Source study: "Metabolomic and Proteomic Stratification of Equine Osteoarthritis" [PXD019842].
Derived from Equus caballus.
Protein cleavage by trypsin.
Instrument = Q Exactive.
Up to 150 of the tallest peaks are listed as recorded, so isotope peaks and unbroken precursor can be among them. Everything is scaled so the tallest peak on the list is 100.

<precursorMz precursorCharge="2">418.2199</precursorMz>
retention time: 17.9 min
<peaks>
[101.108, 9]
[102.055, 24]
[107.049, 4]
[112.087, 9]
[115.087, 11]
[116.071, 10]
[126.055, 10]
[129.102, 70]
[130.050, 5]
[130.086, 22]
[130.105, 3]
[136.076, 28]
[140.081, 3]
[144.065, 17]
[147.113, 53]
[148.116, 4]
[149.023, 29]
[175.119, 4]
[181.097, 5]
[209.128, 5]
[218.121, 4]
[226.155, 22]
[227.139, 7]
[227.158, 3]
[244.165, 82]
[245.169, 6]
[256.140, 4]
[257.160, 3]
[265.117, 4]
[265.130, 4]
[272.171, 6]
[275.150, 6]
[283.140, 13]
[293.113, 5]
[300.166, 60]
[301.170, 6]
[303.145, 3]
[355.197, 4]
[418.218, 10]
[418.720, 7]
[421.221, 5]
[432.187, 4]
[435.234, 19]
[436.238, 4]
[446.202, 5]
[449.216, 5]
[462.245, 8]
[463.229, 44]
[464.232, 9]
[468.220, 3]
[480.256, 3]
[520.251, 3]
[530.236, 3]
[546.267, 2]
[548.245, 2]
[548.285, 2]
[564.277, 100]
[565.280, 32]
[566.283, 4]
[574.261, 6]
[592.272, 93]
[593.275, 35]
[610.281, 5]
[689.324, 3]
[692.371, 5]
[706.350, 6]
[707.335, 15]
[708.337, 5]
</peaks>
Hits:
1. KQDYGPK (90%)
Mods: none
Calculated monoisotopic mass: 834.4236 Da
Precursor mass error: +2.0 ppm
Intensity explained: 61%
Bond coverage: 4 of 6
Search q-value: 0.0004
Organism: Equus caballus
Measured neutral mass: 834.425 Da
Order not shown by the fragments: D3-G5
Peaks accounted for: 564.277 is a5; 592.272 is b5; 244.165 is y2; 129.102 is y1-18; 147.113 is y1; 593.275 is b5 isotope; 565.280 is a5 isotope; 136.076 is Imm-Y; 130.086 is y1-17; 226.155 is y2-18; 707.335 is y6; 418.218 is precursor^2+; 101.108 is a1; 227.139 is y2-17; 418.720 is precursor^2+ isotope; 574.261 is b5-18; 245.169 is y2 isotope; 708.337 is y6 isotope; 148.116 is y1 isotope; 566.283 is a5 2nd isotope; 130.105 is y1-18 isotope; 227.158 is y2-18 isotope; 689.324 is b6; 257.160 is b2